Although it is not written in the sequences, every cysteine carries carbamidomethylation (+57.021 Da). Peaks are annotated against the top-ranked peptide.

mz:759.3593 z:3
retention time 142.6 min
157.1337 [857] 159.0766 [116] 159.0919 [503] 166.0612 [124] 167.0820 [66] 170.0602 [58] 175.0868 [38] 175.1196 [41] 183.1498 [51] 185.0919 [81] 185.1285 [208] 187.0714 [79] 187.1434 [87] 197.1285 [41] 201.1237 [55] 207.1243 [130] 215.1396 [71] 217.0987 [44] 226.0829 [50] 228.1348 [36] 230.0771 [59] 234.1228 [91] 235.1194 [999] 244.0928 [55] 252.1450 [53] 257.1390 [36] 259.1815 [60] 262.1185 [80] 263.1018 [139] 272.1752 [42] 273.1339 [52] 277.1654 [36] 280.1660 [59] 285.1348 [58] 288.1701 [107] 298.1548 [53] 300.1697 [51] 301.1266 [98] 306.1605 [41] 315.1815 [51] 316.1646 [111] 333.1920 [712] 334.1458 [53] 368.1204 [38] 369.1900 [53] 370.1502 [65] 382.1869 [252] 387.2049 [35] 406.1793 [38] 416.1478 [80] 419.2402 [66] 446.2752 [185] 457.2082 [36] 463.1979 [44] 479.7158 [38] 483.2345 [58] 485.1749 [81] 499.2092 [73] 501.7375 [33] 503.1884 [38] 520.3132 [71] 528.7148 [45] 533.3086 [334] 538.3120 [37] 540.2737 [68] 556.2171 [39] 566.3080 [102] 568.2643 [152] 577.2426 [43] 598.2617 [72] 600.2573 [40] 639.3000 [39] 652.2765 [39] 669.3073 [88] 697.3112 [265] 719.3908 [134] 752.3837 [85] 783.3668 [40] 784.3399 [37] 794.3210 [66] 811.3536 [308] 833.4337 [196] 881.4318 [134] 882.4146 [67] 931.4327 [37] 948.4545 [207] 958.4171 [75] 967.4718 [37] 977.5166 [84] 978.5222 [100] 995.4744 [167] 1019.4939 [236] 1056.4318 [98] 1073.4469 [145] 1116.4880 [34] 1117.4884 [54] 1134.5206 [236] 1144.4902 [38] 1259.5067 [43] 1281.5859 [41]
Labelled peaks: y(2)+ 333.1920, y(3)+ 446.2752, y(4)+ 533.3086, y(5)+ 719.3908, y(6)+ 833.4337, y(7)+ 948.4545, y(8)+ 1019.4939, y(9)+ 1134.5206, y(10)+ 1281.5859, b(2)+ 185.1285, b(4)+ 419.2402, b(5)+ 566.3080, b(6)+ 752.3837, b(7)+ 881.4318, b(8)+ 995.4744, y(2)-H2O+ 315.1815, y(2)-NH3+ 316.1646, y(7)-NH3+ 931.4327, y(8)-NH3++ 501.7375, y(9)-NH3+ 1117.4884, a(2)+ 157.1337, a(5)+ 538.3120, a(8)+ 967.4718, int(DA-CO) 159.0766, int(DA) 187.0714, int(SI) 201.1237, int(PH-CO) 207.1243, int(EN-H2O) 226.0829, int(DN) 230.0771, int(NF-CO) 234.1228, int(PH) 235.1194, int(EN) 244.0928, int(HF-CO) 257.1390, int(NF) 262.1185, int(FD) 263.1018, int(IW-CO) 272.1752, int(NW-CO) 273.1339, int(HF) 285.1348, int(IW) 300.1697, int(NW) 301.1266, int(WSI-H2O) 369.1900, int(PHF) 382.1869, int(WSI) 387.2049, int(FWE) 463.1979, int(DNWS) 503.1884, int(PHFW) 568.2643, int(FWEN) 577.2426, int(HFWE) 600.2573, int(PHFWE) 697.3112, int(PHFWEN) 811.3536, imm(W) 159.0919
Rank 1: AIPHFWENFDADNWSIWK
Certainty: 0.99
Mods: none
Chemical formula: C110H142N26O28
Calculated monoisotopic mass: 2275.0487 Da
Error: +3.2 ppm
Share of listed intensity explained: 73%
Bond coverage: 14 of 17
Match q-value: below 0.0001
Organism: Caenorhabditis elegans
Order taken from the database: A1-I2, P3-H4, W17-K18

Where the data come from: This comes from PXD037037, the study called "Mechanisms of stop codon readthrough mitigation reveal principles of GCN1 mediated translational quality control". Organisms in this study: Caenorhabditis elegans and Homo sapiens. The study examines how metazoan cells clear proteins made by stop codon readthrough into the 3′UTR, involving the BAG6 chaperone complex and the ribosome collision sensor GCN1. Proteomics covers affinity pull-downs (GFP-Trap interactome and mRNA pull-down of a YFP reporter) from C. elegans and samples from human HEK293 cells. Proteins were proteolysed with trypsin. Run on Q Exactive HF, fragmented with HCD.